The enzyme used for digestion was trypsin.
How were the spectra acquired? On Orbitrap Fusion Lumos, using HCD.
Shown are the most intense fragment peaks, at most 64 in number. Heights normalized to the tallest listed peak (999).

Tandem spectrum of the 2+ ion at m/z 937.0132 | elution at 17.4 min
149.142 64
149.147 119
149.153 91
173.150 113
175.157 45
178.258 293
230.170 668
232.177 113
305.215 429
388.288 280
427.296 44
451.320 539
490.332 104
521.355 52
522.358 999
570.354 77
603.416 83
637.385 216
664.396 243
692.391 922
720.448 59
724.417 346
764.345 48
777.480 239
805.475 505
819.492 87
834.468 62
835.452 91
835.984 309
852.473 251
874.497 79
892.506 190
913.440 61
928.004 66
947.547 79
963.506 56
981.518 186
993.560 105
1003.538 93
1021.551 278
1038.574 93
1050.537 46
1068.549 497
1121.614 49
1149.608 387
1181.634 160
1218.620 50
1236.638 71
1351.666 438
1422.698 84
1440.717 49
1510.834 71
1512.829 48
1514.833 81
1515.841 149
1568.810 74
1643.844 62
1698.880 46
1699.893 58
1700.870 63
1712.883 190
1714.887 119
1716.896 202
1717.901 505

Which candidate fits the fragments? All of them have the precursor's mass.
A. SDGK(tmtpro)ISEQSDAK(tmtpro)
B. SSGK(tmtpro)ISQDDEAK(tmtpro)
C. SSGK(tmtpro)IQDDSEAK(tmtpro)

Candidate A. Matched b and y ions stand at 17 for A, 6 for B and 6 for C.

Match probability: 99%
Fragment ions: 305.215 cleaved tag, 451.320 y1, 490.332 internal GK(tmtpro), 522.358 y2, 603.416 internal GK(tmtpro)I, 637.385 y3, 664.396 a4, 692.391 b4, 724.417 y4, 777.480 a5, 805.475 b5, 834.468 y5-H2O, 835.452 y5-NH3, 835.984 y10(2+), 852.473 y5, 874.497 b6-H2O, 892.506 b6, 928.004 precursor-H2O(2+), 963.506 y6-H2O, 981.518 y6, 993.560 a7, 1003.538 b7-H2O, 1021.551 b7, 1050.537 y7-H2O, 1068.549 y7, 1121.614 a8, 1149.608 b8, 1181.634 y8, 1218.620 b9-H2O, 1236.638 b9, 1351.666 b10, 1422.698 b11